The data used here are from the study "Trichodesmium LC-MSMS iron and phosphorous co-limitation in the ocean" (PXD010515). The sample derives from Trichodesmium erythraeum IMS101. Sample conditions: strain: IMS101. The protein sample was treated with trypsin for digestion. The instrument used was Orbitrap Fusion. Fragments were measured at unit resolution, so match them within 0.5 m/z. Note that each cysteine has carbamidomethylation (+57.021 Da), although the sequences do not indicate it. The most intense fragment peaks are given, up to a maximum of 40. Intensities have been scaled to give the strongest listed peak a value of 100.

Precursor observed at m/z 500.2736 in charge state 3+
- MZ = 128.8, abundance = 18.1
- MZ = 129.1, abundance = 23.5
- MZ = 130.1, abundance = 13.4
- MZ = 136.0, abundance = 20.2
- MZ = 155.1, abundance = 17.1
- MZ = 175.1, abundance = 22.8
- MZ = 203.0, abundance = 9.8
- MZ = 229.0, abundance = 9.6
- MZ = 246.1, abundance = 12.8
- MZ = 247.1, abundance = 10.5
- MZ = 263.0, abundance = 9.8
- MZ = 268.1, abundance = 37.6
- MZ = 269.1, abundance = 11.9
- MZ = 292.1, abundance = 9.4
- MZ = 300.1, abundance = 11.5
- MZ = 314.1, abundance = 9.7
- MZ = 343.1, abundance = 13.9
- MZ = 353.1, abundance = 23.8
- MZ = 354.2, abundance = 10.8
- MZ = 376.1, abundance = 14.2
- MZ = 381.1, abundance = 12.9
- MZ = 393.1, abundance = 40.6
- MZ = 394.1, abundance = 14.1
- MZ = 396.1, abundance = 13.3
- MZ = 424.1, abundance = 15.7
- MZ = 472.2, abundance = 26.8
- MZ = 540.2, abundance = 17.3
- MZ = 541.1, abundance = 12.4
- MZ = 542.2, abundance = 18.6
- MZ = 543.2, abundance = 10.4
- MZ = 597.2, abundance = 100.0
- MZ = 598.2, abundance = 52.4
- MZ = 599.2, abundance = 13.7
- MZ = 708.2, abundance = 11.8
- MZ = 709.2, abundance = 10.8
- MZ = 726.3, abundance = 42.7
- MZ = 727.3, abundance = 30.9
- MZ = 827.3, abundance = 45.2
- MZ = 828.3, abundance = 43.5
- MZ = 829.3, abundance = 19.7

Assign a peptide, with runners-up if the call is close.
YKPGLITEGFFAR
Confidence in the match: 99%

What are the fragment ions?
175.1 [y1]; 246.1 [y2]; 393.1 [y3]; 540.2 [y4]; 597.2 [y5]; 726.3 [y6]; 827.3 [y7]; 292.1 [b2]; 229.0 [y2-NH3]; 376.1 [y3-NH3]; 708.2 [y6-H2O]; 542.2 [b5-NH3]; 136.0 [imm. Y]; 394.1 [y3 isotope]; 598.2 [y5 isotope]

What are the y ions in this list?
y1, y2, y3, y4, y5, y6 and y7.

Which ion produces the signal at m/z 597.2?
The ion at m/z 597.2 is y5, corresponding to the last 5 residues (GFFAR), charge 1+.